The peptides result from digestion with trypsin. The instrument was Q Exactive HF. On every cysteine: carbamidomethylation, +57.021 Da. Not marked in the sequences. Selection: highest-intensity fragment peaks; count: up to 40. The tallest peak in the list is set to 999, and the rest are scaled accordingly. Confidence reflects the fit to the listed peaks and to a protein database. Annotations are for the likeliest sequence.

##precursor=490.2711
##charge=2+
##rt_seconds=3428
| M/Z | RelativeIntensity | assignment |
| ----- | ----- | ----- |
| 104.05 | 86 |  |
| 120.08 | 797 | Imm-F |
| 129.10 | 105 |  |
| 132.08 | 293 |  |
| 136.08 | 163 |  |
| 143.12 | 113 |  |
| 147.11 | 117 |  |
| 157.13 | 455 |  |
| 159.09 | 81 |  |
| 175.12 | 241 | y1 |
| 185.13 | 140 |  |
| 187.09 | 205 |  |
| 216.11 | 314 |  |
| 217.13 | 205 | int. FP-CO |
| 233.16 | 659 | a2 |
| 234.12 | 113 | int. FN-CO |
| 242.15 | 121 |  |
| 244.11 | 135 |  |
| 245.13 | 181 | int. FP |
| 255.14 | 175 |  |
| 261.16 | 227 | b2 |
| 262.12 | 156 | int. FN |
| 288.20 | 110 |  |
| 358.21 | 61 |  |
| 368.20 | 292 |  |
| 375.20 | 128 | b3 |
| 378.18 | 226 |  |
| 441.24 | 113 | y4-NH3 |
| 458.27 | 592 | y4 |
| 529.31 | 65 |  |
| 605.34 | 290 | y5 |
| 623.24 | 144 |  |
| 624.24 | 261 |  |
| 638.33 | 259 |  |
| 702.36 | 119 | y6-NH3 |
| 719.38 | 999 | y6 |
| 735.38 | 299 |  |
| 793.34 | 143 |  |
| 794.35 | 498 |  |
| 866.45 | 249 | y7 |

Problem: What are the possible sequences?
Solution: LFNFPSVR
Posterior probability: 99%

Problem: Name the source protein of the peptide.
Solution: Echinoderm microtubule-associated protein-like 6 (LOC116305603, A0A6P8IWD2, Actinia tenebrosa), residues 544 to 551.

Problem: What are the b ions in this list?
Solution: b2 and b3.

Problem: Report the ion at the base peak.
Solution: m/z: 719.38 | Ion: y6 | Description: the last 6 residues (NFPSVR), charge 1+